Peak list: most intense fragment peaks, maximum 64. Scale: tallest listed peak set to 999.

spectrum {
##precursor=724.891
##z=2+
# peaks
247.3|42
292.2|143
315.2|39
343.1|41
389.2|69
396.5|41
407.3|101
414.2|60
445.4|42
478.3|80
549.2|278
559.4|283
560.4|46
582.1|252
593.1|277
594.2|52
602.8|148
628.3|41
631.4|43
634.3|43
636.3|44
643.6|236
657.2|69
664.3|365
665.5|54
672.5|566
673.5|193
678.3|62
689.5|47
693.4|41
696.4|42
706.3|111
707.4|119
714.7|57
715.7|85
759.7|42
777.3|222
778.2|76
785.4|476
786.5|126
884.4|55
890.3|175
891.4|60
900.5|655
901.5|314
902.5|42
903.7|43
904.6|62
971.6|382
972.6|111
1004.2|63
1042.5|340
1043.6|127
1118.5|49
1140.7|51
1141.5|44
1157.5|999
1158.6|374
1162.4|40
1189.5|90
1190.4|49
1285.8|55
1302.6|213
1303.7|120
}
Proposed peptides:
* YKDAADIINNALK, very strong, 99%
Modifications: none
Intensity explained: 78%
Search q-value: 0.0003
Neutral mass: 1447.767 Da
Order not fixed by the main ion series: none
Fragment matches: b2 (292.2), b3-H2O (389.2), b3 (407.3), y4 (445.4), b4 (478.3), b5 (549.2), y5 (559.4), y5 iso1 (560.4), a6 (636.3), y12 2+ (643.6), b6 (664.3), b6 iso1 (665.5), y6 (672.5), y6 iso1 (673.5), prec-H2O 2+ (715.7), b7 (777.3), b7 iso1 (778.2), y7 (785.4), y7 iso1 (786.5), b8 (890.3), b8 iso1 (891.4), y8 (900.5), y8 iso1 (901.5), y9 (971.6), y9 iso1 (972.6), y10 (1042.5), y10 iso1 (1043.6), b10 (1118.5), y11 (1157.5), y11 iso1 (1158.6), b11 (1189.5), b11 iso1 (1190.4), b12 (1302.6), b12 iso1 (1303.7)

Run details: The sample is from Oryza sativa. Sample details: material: undifferentiated cultured cells; extract: tryptic digest. Digestion enzyme: trypsin. The mass spectrometer was LTQ Orbitrap. MS2 resolution: low (0.5 m/z tolerance).